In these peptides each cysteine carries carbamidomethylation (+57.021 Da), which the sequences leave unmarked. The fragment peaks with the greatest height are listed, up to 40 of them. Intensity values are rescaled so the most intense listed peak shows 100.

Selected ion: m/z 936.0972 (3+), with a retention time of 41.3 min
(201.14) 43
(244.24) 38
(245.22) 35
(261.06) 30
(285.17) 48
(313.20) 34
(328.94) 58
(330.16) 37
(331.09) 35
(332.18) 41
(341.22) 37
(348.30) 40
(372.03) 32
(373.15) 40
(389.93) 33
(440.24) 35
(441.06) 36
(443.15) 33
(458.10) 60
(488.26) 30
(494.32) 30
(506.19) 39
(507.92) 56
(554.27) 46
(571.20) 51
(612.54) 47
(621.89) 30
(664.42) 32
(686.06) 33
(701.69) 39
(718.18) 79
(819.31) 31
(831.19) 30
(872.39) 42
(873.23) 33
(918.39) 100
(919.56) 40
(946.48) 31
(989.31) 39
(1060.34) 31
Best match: HFSSPYSGTIEDPVTGTASGVM[+15.9949]GAYMK - 0.55
Observed mass: 2805.270 Da
Peak identities:
m/z 285.17: b2
m/z 372.03: b3
m/z 441.06: y3
m/z 494.32: y4-H2O
m/z 872.39: y8

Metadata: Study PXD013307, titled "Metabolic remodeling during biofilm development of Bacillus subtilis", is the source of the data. The sample comes from Bacillus subtilis subsp. subtilis NCIB 3610 = ATCC 6051 = DSM 10. The sample: strain: NCIB 3610; material: pellicle biofilm cells; time: 28 h. Digest: trypsin. The spectra were recorded with HCD fragmentation. Fragment m/z values are accurate only to about 0.5.